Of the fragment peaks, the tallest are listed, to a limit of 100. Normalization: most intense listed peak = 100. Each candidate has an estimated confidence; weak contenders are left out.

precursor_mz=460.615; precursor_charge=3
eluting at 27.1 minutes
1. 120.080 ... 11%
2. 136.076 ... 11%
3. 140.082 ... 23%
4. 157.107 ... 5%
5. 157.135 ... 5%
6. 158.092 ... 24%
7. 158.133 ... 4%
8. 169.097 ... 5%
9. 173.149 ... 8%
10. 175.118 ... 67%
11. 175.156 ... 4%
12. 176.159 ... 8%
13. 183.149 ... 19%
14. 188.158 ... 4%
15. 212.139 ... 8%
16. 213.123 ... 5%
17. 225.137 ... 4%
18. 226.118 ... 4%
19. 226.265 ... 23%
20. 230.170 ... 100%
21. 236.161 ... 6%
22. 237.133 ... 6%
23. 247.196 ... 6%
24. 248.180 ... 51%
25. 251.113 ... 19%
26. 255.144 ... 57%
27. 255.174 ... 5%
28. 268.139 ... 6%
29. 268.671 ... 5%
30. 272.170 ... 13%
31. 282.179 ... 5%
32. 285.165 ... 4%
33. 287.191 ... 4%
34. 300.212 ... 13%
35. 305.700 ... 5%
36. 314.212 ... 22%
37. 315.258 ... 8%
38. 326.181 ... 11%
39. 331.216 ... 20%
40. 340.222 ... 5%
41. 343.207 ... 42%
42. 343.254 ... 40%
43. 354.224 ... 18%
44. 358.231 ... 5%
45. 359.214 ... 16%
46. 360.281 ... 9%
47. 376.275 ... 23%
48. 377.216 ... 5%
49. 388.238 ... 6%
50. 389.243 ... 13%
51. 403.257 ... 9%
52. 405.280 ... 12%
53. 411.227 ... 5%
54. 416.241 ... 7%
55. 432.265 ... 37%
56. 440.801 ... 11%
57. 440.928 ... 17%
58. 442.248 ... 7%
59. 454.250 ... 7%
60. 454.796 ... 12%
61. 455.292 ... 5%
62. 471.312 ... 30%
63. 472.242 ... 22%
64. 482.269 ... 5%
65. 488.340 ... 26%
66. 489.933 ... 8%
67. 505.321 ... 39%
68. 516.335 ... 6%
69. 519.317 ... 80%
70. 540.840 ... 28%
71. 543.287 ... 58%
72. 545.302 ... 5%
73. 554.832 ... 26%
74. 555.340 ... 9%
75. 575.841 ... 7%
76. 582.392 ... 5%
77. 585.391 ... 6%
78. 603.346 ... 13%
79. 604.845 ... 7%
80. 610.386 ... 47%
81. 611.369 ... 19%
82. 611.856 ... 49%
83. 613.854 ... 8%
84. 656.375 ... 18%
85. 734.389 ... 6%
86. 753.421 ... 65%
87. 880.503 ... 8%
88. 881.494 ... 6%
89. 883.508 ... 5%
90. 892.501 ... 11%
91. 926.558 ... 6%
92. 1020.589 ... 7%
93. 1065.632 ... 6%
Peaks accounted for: y1 = 175.118, y2 = 272.170, y3 = 343.207, y5 = 543.287, y6 = 656.375, y7 = 753.421, y7^2 = 377.216, b1 = 343.254, b2 = 471.312, b3^2 = 314.212, b6^2 = 454.796, b7^2 = 519.317, b8^2 = 554.832, y1-18 = 157.107, y1-17 = 158.092, y2-17 = 255.144, y3-17 = 326.181, y8-17 = 892.501, b3-17 = 610.386, b3-17^2 = 305.700, b4-17^2 = 354.224, a1 = 315.258, AP internal = 169.097, PLA internal = 282.179, QR internal = 285.165, tag ion = 230.170
Sequence: [+229.1629]-LQRPLAEAPR
Conf.: firm
Competing matches: none close
PTMs: a TMT 6/10/11-plex tag on the N-terminus | Formula: C58[13C]4H107N18[15N]O16 | Explained intensity: 50% | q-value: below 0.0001 | Protein: Peroxisomal leader peptide-processing protease (TYSND1, Q2T9J0) | Organism: Homo sapiens | Neutral mass: 1378.823 Da | Order not shown by the fragments: none

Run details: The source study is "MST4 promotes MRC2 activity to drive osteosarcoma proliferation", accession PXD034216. The origin of the sample is Homo sapiens. Conditions of this sample: strain: SaOS-2; material: osteosarcoma cells; tmt mix: MST4 overexpression and empty vector control, three replicates each. Cleaved with trypsin. The mass spectrometer used was Orbitrap Fusion, with HCD as the fragmentation method.